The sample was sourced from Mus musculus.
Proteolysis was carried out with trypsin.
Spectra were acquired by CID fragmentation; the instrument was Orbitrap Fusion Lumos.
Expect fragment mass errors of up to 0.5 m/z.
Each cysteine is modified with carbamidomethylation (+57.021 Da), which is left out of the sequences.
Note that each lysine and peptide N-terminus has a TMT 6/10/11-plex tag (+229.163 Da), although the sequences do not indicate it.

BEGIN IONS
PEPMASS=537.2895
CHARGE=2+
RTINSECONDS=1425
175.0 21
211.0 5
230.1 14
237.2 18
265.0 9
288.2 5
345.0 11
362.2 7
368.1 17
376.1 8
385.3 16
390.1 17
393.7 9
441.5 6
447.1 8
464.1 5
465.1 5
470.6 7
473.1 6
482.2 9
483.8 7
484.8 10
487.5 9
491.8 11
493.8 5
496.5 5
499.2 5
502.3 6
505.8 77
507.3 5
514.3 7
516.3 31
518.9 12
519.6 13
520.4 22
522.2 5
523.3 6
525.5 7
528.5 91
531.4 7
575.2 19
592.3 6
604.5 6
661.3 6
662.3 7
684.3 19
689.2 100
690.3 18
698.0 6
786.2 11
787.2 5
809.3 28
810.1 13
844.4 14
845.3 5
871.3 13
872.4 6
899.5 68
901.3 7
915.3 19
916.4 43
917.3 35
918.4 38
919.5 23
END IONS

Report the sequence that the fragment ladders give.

In neutral form, the 2+ precursor at m/z 537.2895 has a mass of 1072.564 Da.

The y series is read from the C-terminus and starts from water plus a proton (19.018):
y1 175.0: +156.0 = R
y2 288.2: +113.2 = L/I
y3 385.3: +97.1 = P
y4 499.2: +113.9 = N
y6 684.3: +185.1 = a gap, perhaps A + N, or G + Q
Step from the last y ion to MH+: 389.3 = C(+57.02) with the terminal +229.16

With a proton (1.007) as the starting point, the b ladder from the N-terminus reads:
b1 390.1: +389.1 = C(+57.02) with the terminal +229.16
b2 447.1: +57.0 = G
b3 575.2: +128.1 = Q
b4 689.2: +114.0 = N
b6 899.5: +210.3 = a gap, perhaps L/I + P
Step from the last b ion to MH+ less water: 156.1 = R

The matched peptide is CGQNPLR, calculated mass 1072.565 Da. The steps do not tell L from I, so the letters chosen there are not shown by the ladders.

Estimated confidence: 99%
Assigned peaks:
| m/z | ion |
|---|---|
| 175.0 | y1 |
| 288.2 | y2 |
| 362.2 | a1 |
| 368.1 | y3-NH3 |
| 385.3 | y3 |
| 390.1 | b1 |
| 447.1 | b2 |
| 482.2 | y4-NH3 |
| 499.2 | y4 |
| 528.5 | precursor-H2O++ |
| 575.2 | b3 |
| 661.3 | a4 |
| 684.3 | y6 |
| 689.2 | b4 |
| 690.3 | b4 iso1 |
| 899.5 | b6 |